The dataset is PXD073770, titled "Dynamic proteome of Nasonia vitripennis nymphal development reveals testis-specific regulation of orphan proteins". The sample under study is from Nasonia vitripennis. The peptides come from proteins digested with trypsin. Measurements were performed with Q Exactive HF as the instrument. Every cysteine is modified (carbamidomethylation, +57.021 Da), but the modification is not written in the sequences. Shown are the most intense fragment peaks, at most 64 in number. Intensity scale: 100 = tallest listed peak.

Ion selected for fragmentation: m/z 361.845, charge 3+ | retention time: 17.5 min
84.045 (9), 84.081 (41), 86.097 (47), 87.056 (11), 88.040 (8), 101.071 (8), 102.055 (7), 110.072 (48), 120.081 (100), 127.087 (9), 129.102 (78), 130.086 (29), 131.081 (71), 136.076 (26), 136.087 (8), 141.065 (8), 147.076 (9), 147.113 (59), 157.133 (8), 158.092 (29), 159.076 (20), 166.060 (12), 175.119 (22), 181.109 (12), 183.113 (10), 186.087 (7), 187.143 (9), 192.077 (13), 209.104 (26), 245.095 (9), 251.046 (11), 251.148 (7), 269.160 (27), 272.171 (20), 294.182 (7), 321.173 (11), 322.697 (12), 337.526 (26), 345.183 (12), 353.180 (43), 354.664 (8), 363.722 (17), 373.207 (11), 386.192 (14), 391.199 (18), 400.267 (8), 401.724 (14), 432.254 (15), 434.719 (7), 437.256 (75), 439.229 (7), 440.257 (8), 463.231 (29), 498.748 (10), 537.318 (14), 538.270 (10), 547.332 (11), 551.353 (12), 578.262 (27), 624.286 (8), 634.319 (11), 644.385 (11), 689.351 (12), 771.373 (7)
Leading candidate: SAGPHFNPEK
ID confidence: very high, 99%
Theoretical neutral mass: 1082.5145 Da; Matched intensity: 44%; From protein: Superoxide dismutase [Cu-Zn] (100113681, A0A7M7IU96); Protein positions: 83-92; Observed mass: 1082.513 Da
Peaks accounted for:
147.113 → y1+
373.207 → y3+
634.319 → y5+
771.373 → y6+
386.192 → y6++
434.719 → y7++
463.231 → y8++
498.748 → y9++
159.076 → b2+
129.102 → y1-H2O+
130.086 → y1-NH3+
141.065 → b2-H2O+
131.081 → a2+
84.045 → imm(E-H2O)
84.081 → imm(K-NH3)
87.056 → imm(N)
102.055 → imm(E)
110.072 → imm(H)
120.081 → imm(F)